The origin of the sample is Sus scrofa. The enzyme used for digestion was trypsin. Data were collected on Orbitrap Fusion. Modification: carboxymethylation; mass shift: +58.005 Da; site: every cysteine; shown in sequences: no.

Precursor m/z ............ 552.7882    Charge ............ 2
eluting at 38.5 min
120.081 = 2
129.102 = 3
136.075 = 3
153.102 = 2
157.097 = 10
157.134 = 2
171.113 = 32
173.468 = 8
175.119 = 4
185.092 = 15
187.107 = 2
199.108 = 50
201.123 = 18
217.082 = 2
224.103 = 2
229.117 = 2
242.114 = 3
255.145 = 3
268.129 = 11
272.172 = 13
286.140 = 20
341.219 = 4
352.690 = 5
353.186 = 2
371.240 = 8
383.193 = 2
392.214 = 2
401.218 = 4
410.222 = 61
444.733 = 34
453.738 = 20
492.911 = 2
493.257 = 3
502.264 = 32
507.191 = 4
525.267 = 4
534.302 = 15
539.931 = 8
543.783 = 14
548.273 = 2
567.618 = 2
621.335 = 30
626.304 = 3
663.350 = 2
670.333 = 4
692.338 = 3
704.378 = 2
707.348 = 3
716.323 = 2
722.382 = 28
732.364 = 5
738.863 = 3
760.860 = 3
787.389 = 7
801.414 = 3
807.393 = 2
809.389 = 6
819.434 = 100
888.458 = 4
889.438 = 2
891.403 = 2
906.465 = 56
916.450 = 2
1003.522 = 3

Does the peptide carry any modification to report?
Nope.

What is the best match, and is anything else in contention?
1) TPSPTSYVPR, probability 99%

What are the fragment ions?
y7 at 819.434; y7^2 at 410.222; y8 at 906.465; b2 at 199.108; y8-18^2 at 444.733; y9^2 at 502.264; a2 at 171.113; y5 at 621.335; y6 at 722.382; b3 at 286.140; y8^2 at 453.738; PS internal at 185.092; y4 at 534.302; precursor-18^2 at 543.783; y2 at 272.172; b3-18 at 268.129; PS-28 internal at 157.097; y3 at 371.240; y6-18^2 at 352.690; y8-18 at 888.458; y7-18^2 at 401.218; y1 at 175.119; y9 at 1003.522; y9-18^2 at 493.257; immonium Y at 136.075; y2-17 at 255.145; y6-18 at 704.378; b7-18 at 716.323; PTSYV internal at 548.273; y8-17 at 889.438; b4 at 383.193

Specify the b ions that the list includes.
b2, b3 and b4.

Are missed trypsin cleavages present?
No site was missed.